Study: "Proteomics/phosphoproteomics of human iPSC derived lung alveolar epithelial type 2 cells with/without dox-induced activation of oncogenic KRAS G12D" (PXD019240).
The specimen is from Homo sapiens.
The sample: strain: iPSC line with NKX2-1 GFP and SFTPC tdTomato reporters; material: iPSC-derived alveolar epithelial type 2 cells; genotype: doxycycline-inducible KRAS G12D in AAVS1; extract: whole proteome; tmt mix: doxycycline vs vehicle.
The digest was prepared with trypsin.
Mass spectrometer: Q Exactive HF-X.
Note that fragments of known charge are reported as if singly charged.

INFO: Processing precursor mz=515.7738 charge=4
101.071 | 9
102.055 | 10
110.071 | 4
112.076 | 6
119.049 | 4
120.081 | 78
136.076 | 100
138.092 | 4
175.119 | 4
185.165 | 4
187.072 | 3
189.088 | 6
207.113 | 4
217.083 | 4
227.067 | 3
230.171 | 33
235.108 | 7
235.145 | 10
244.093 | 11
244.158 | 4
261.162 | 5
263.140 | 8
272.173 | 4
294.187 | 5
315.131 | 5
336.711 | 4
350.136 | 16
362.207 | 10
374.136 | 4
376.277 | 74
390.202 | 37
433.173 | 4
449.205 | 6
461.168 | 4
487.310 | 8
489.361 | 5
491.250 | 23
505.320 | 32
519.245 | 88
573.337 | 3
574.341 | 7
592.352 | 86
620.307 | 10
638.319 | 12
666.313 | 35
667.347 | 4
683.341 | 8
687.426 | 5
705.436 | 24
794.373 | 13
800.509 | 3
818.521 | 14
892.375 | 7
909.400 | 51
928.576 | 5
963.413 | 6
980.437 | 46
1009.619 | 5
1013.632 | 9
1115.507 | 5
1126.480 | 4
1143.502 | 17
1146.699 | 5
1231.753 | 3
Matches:
1. [TMT6plex]-C[Carbamidomethyl]EFQDAYVLLSEK[TMT6plex] [99%]
Modifications: a TMT 6/10/11-plex tag on the N-terminus, carbamidomethylation on C1 and a TMT 6/10/11-plex tag on K13 | Chemical formula: C87[13C]8H148N18[15N]2O28S | Theoretical neutral mass: 2059.0702 Da | Matched intensity: 89% | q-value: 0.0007 | From protein: 60 kDa heat shock protein, mitochondrial (HSPD1, P10809) | Position in protein: 237-249 | Species: Homo sapiens | Order taken from the database: none
Labelled peaks: y1 (376.28), y2 (505.32), y3 (592.35), y4 (705.44), y5 (818.52), b1 (390.20), b2 (519.25), b3 (666.31), b4 (794.37), b5 (909.40), b6 (980.44), b7 (1143.50), y2-H2O (487.31), y2-H2O(2+) (244.16), y3-H2O (574.34), y4-H2O (687.43), y5-H2O (800.51), b5-NH3 (892.38), b6-NH3 (963.41), b7-NH3 (1126.48), a1 (362.21), a2 (491.25), a3 (638.32), a7 (1115.51), internal-DA (187.07), internal-SE-CO (189.09), internal-AY-CO (207.11), internal-SE (217.08), internal-AY (235.11), internal-YV-CO (235.15), internal-QD (244.09), internal-YV (263.14), internal-QDA (315.13), internal-DAY (350.14), internal-DAYV (449.21), imm(Q) (101.07), imm(E) (102.06), imm(F) (120.08), imm(Y) (136.08), cleaved tag (230.17)